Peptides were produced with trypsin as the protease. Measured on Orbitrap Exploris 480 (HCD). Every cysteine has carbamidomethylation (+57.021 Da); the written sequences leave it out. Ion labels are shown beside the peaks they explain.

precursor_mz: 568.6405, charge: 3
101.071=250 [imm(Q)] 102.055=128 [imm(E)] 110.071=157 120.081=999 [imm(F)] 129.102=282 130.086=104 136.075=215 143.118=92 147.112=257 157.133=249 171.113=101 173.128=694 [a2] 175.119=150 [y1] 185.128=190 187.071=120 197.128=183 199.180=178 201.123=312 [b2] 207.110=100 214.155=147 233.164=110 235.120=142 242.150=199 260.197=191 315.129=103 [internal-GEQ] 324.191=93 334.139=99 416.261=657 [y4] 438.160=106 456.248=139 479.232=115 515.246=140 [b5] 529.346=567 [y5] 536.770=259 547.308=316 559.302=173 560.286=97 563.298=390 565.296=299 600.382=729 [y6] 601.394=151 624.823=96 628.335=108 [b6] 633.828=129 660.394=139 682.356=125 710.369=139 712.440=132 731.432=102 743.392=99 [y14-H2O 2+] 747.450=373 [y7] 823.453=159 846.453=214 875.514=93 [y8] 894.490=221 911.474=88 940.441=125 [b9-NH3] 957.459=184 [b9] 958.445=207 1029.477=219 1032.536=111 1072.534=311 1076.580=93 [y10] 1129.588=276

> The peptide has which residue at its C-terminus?
Arginine (R).

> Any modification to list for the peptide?
No, there is none to report.

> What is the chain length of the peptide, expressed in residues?
Peptide length = 16 residues.

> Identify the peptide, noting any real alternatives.
1. TVGEQLSNQFAIGLAR | 99%
Probably co-isolated: QLTPHPWDALSAELK, 3+, precursor 569.30. Ions: y1 147.112; b2 242.150; y2 260.197; y5 547.308; y6 660.394; y7 731.432; y8 846.453; y9 1032.536; y10 1129.588